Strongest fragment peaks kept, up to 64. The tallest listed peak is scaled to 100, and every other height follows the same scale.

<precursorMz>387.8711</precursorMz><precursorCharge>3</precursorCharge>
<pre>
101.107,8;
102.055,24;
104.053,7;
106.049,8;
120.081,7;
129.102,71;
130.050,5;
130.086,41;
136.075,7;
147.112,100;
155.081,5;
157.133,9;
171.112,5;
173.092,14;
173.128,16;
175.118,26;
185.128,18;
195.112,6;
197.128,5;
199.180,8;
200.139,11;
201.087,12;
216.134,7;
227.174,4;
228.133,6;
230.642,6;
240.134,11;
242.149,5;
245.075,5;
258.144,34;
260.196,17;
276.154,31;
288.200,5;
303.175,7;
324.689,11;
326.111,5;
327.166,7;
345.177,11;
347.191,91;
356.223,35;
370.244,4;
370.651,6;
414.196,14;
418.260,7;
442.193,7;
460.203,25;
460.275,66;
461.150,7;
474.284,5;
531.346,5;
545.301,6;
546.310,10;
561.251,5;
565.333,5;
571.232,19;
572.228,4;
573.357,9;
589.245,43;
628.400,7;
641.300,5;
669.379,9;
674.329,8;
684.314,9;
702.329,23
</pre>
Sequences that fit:
* KSEDELIAEK [99%]
Elemental formula: C49H84N12O20
Mass error: -0.9 ppm
Organism: Marchantia polymorpha
Order not shown by the fragments: K1-S2
Assigned peaks: y1 147.112 | y2 276.154 | y3 347.191 | y4 460.275 | y4 2+ 230.642 | y5 573.357 | b2 216.134 | b3 345.177 | b3 2+ 173.092 | b4 460.203 | b5 589.245 | b6 702.329 | y1-H2O 129.102 | y1-NH3 130.086 | y2-H2O 258.144 | b3-H2O 327.166 | b4-H2O 442.193 | b5-H2O 571.232 | b6-H2O 684.314 | a1 101.107 | a5 561.251 | int. IA-CO 157.133 | int. IA 185.128 | int. LI-CO 199.180 | int. AE 201.087 | int. LI 227.174 | int. ED 245.075 | int. SEDE 461.150 | imm(E) 102.055

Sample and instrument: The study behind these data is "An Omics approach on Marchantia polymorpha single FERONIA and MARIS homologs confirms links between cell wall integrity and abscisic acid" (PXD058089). The biological source of the sample is Marchantia polymorpha. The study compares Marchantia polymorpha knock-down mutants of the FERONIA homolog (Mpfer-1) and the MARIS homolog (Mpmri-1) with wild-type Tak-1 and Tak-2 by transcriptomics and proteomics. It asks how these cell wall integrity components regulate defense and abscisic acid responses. Conditions of this sample: run type: fraction series; material: thallus with rhizoids; pooled conditions: Tak-1, Tak-2, Mpfer-1, Mpmri-1; extract: strong cation exchange fractionation; fraction: SCX fraction 6. Enzyme: trypsin. Mass spectrometer: Q Exactive Plus. Fragmentation method: HCD.